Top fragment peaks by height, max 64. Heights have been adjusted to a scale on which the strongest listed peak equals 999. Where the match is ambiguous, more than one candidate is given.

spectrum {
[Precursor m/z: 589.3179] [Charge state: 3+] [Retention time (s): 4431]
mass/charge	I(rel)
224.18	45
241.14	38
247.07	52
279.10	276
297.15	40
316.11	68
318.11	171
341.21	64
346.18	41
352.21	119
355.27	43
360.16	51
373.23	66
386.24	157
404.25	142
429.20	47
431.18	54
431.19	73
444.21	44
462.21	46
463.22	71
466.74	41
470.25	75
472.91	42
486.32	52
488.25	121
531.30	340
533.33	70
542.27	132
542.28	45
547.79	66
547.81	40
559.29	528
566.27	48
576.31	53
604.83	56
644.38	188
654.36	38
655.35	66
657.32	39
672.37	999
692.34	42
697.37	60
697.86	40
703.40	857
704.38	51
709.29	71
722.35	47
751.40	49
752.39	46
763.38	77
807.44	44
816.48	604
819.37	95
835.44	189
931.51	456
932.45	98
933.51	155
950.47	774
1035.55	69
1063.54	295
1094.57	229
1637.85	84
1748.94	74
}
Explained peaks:
- y3, 404.25
- y6, 703.40
- y6++, 352.21
- y7, 816.48
- y8, 931.51
- y9, 1094.57
- y9++, 547.79
- y12++, 697.37
- y14, 1637.85
- b3, 373.23
- b4, 488.25
- b5, 559.29
- b6, 672.37
- b7, 835.44
- b8, 950.47
- b9, 1063.54
- y3-H2O, 386.24
- b2-H2O, 224.18
- b4-H2O, 470.25
- b5-NH3, 542.27
- b6-H2O, 654.36
- b6-NH3, 655.35
- b8-H2O, 932.45
- b8-H2O++, 466.74
- a5, 531.30
- a6, 644.38
- a9, 1035.55
- int(MD), 247.07
- int(YD), 279.10
- int(GEE), 316.11
- int(MDA), 318.11
- int(IMD), 360.16
- int(LGEE), 429.20
- int(IMDA), 431.19
- int(GEEK), 444.21
- int(DAIY), 463.22
Likeliest peptide: KIMDAIYDLLGEEKK [0.99]
Mods: none; Theoretical neutral mass: 1764.9332 Da; Mass error: -0.7 ppm; Intensity explained: 83%; Bond coverage: 9 of 14; Neutral mass: 1764.932 Da; Order taken from the database: I2-M3, L10-E12, E13-K15

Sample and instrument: organism=Adineta vaga. Experimental condition: material: whole animal soluble protein extract. Enzymatic digestion was performed using trypsin. Acquisition was done on timsTOF Pro.